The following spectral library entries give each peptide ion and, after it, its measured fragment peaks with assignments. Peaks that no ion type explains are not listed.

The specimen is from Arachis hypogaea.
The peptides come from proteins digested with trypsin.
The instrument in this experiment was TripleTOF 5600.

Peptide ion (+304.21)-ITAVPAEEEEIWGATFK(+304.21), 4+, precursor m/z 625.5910
298.138|285 [internal PAE]
305.210|293 [whole tag]
388.131|115 [internal EEE]
390.302|79 [a1]
418.294|625 [b1]
427.181|291 [internal PAEE]
451.315|566 [y1]
501.329|541 [b2-H2O]
517.176|49 [internal EEEE]
519.346|382 [b2]
556.223|199 [internal PAEEE]
562.395|89 [a3]
572.368|362 [b3-H2O]
590.380|1000 [b3]
598.387|366 [y2]
689.442|498 [b4]
699.420|133 [y3]
770.473|58 [y4]
809.471|53 [y5-H2O]
827.491|132 [y5]
1013.564|93 [y6]
Assignment confidence: 99%

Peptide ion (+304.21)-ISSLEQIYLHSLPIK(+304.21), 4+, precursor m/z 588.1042
418.297|724 [b1]
451.314|1000 [y1]
487.316|169 [b2-H2O]
505.330|258 [b2]
564.361|133 [a3]
564.395|335 [y2]
574.341|521 [b3-H2O]
592.359|635 [b3]
661.446|632 [y3]
687.443|181 [b4-H2O]
779.427|117 [b11-H2O²⁺]
962.530|161 [b6]
1075.620|187 [b7]
1575.864|138 [b11]
Assignment confidence: 99%